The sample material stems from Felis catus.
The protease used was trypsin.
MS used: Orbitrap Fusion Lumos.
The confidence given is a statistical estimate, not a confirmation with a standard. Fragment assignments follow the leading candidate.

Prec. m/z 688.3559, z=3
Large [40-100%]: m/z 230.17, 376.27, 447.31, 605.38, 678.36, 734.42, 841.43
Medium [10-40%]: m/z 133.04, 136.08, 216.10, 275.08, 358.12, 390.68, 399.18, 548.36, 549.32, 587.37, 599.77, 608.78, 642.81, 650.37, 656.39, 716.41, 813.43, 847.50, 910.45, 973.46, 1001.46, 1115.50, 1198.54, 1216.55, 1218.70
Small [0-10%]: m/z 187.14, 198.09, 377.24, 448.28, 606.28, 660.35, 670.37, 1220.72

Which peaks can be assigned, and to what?
imm C(cam) at 133.04, imm Y at 136.08, int(NT-H2O) at 198.09, int(NT) at 216.10, tag ion at 230.17, int(C[Carbamidomethyl]N) at 275.08, y(1) at 376.27, b(1) at 377.24, y(2) at 447.31, b(2) at 448.28, y(3) at 548.36, b(3) at 549.32, y(4)-H2O at 587.37, y(4) at 605.38, a(4) at 650.37, b(4)-H2O at 660.35, b(4) at 678.36, y(5)-H2O at 716.41, y(5) at 734.42, a(5) at 813.43, b(5) at 841.43, y(6) at 847.50, a(6) at 973.46, b(6) at 1001.46, b(7) at 1115.50, b(8)-H2O at 1198.54, b(8) at 1216.55

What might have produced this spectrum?
[TMT6plex]-FATEYC[Carbamidomethyl]NTIEGTAK[TMT6plex]
ID confidence: 0.99
Could also be: none close

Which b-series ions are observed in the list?
b1, b2, b3, b4, b5, b6, b7 and b8.

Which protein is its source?
Dynamin-1-like protein (A0ABI7Y3G3), residues 405 to 418 (other genes whose proteins hold it: 3).

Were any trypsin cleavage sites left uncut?
There are none.